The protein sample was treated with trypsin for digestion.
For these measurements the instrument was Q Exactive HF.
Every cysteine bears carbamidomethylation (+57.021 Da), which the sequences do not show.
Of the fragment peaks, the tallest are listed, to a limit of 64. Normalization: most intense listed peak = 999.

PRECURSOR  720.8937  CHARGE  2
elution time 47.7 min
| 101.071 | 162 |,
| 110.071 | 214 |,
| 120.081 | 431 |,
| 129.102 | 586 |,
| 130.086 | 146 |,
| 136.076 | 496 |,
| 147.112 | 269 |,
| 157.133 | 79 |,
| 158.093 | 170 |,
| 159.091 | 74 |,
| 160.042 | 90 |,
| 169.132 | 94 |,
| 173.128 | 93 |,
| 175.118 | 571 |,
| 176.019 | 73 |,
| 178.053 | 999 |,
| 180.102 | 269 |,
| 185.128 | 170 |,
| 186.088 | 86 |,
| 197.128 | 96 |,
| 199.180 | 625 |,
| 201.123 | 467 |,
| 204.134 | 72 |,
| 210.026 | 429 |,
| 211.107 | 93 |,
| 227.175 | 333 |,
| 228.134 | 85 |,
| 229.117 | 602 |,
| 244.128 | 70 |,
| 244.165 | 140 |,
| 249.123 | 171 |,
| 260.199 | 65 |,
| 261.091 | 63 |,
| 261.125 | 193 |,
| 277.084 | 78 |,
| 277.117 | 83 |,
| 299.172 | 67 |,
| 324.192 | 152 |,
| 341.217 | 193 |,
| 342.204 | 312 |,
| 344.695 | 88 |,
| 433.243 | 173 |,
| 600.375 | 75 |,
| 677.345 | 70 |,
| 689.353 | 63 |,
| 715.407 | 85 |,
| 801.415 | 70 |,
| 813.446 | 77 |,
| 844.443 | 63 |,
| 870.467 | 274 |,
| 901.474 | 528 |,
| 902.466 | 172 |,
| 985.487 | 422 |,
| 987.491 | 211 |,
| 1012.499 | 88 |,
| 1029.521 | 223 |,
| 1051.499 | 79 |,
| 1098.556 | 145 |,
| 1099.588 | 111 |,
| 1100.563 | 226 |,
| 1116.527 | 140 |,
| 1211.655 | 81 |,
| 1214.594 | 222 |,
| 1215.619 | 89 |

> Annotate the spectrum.
199.180 -> a2+, 175.118 -> y1+, 901.474 -> y9+, 227.175 -> b2+, 1100.563 -> y11+, 1029.521 -> y10+, 1214.594 -> y12+, 341.217 -> b3+, 158.093 -> y1-NH3+, 101.071 -> Imm-Q, 324.192 -> b3-NH3+, 1012.499 -> y10-NH3+, 228.134 -> int(VAG), 715.407 -> y7+, 600.375 -> y6+, 299.172 -> int(INA), 844.443 -> y8+

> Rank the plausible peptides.
LINAQGEDVVAGVR
Confidence: 99%

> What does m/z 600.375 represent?
The peak at m/z 600.375 is y6+: the last 6 residues (VVAGVR), charge 1+.